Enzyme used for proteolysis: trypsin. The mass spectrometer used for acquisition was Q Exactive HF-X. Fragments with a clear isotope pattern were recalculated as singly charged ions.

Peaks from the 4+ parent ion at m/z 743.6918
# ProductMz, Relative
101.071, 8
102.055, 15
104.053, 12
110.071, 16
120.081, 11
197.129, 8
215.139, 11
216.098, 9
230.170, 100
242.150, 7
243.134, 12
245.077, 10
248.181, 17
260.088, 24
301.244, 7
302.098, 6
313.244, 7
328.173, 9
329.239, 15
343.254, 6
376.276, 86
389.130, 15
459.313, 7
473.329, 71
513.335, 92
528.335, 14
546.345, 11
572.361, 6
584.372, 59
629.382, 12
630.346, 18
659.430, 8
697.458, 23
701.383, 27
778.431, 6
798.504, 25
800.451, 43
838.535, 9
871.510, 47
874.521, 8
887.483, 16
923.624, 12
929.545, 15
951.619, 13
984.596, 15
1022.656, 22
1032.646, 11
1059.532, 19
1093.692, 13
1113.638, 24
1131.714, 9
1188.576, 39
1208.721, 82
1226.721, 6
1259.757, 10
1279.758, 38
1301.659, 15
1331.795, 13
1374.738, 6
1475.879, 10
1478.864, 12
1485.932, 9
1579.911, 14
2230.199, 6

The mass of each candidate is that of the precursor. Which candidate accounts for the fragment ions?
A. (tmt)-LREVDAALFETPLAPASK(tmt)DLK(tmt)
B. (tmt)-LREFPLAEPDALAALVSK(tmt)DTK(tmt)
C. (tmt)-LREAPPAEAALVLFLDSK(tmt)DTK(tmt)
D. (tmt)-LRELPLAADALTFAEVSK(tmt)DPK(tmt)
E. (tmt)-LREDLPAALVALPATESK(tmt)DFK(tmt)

The answer is D, (tmt)-LRELPLAADALTFAEVSK(tmt)DPK(tmt). Matched b and y ions by option: 2 for A, 2 for B, 2 for C, 14 for D and 3 for E.

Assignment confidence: high
Interpreted peaks: y1 +K(tmt) (376.276) | y2 +P (473.329) | y5 +SK(tmt)D (1032.646) | y6 +V (1131.714) | y8 +AE (1331.795) | y9 +F (1478.864) | y10 +T (1579.911) | b1 +(tmt)-L (343.254) | b5 (838.535) | b6 +L (951.619) | b7 +A (1022.656) | b8 +A (1093.692) | b9 +D (1208.721) | b10 +A (1279.758) | b12-H2O (1475.879) | a6 (923.624) | E immonium (102.055) | F immonium (120.081) | cleaved tag (230.170)